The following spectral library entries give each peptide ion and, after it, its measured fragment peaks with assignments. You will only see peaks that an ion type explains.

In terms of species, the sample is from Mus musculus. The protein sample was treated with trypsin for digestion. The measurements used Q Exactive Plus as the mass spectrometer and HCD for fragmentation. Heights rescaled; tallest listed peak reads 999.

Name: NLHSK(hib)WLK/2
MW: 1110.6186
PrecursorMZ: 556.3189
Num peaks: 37
110.072 841 imm. H
129.103 519 y1-H2O
130.087 459 y1-NH3
147.113 694 y1
159.092 315 imm. W
200.140 999 a2
225.099 145 int HS
228.135 70 b2
251.151 103 int LH
260.198 263 y2
302.172 303 int SK(hib)
347.184 210 b3-H2O
348.172 65 b3-NH3
365.194 270 b3
373.224 55 int K(hib)W-CO
401.220 56 int K(hib)W
421.221 106 int HSK(hib)-H2O
433.749 242 y6-H2O 2+
439.231 222 int HSK(hib)
442.754 577 y6 2+
446.279 235 y3
452.226 120 b4
488.251 240 int SK(hib)W
499.299 71 y7 2+
547.805 64 parent-NH3 2+
601.337 61 int SK(hib)WL
625.311 199 int HSK(hib)W
638.361 63 a5
648.349 148 b5-H2O
660.411 177 y4
666.362 231 b5
729.432 57 y5-H2O
747.444 644 y5
824.442 98 a6
852.440 138 b6
866.491 109 y6-H2O
884.502 541 y6
Estimated confidence: 90%